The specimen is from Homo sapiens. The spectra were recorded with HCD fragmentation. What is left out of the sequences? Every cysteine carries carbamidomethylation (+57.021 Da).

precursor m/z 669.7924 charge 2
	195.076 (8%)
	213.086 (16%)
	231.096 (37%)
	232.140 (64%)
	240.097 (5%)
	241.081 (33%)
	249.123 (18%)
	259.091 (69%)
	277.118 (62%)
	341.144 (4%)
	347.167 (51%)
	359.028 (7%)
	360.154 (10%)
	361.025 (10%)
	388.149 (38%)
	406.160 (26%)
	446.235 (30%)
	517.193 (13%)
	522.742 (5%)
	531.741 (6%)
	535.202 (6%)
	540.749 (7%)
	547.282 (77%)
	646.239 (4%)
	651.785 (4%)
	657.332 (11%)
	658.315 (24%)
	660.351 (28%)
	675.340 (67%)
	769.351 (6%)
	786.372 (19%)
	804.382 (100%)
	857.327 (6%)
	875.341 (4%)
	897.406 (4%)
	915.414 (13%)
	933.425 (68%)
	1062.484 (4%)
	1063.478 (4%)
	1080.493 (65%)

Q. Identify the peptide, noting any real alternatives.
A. EEFEEQTVDGR
Reliability: 0.99

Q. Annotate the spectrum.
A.
* 231.096 = a_2
* 232.140 = y_2
* 241.081 = b_2-H2O
* 249.123 = int(EF-CO)
* 259.091 = b_2
* 277.118 = int(EF)
* 347.167 = y_3
* 388.149 = b_3-H2O
* 406.160 = b_3
* 446.235 = y_4
* 517.193 = b_4-H2O
* 531.741 = y_9-H2O++
* 535.202 = b_4
* 540.749 = y_9++
* 547.282 = y_5
* 646.239 = b_5-H2O
* 657.332 = y_6-H2O
* 658.315 = y_6-NH3
* 675.340 = y_6
* 786.372 = y_7-H2O
* 804.382 = y_7
* 875.341 = b_7-H2O
* 915.414 = y_8-H2O
* 933.425 = y_8
* 1062.484 = y_9-H2O
* 1080.493 = y_9

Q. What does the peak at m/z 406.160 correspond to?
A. m/z 406.160 represents b_3, namely the first 3 residues (EEF), charge 1+.

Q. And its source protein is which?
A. Cellular retinoic acid-binding protein 2 (CRABP2, P29373), residues 70 to 80.